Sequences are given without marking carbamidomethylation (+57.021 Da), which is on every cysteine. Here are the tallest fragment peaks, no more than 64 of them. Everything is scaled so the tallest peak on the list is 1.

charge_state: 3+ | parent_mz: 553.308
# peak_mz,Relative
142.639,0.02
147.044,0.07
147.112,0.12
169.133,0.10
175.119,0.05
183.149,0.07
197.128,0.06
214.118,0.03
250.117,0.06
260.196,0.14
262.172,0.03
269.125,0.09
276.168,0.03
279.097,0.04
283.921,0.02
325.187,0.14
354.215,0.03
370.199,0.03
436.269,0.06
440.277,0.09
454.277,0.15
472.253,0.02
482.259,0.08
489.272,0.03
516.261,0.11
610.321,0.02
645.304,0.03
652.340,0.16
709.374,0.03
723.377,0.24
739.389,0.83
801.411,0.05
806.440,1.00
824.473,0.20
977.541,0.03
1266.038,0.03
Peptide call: RVPTPMGLPVQFTSK
Conf.: near certain
Monoisotopic mass: 1656.9021 Da
Bonds covered: 7 of 14
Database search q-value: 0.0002
Organism: Caenorhabditis elegans
Labelled peaks: y1 at 147.112, internal VP-CO at 169.133, internal VP at 197.128, b5^2+ at 276.168, internal PVQ at 325.187, b7^2+ at 370.199, b4-H2O at 436.269, b4 at 454.277, internal PVQF at 472.253, y4 at 482.259, y5 at 610.321, b7 at 739.389, y7 at 806.440

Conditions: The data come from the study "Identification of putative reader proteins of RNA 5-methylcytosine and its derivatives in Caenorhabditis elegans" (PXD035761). In terms of species, the sample is from Caenorhabditis elegans. Sample details: material: whole worm lysate, RNA bait pulldown; time: gravid adult; medium: NGM plates with E. coli HB101. Proteolysis was carried out with trypsin. Note that the instrument was Q Exactive. Multiply charged fragments may be listed at their singly charged m/z, since the data were charge-deconvoluted.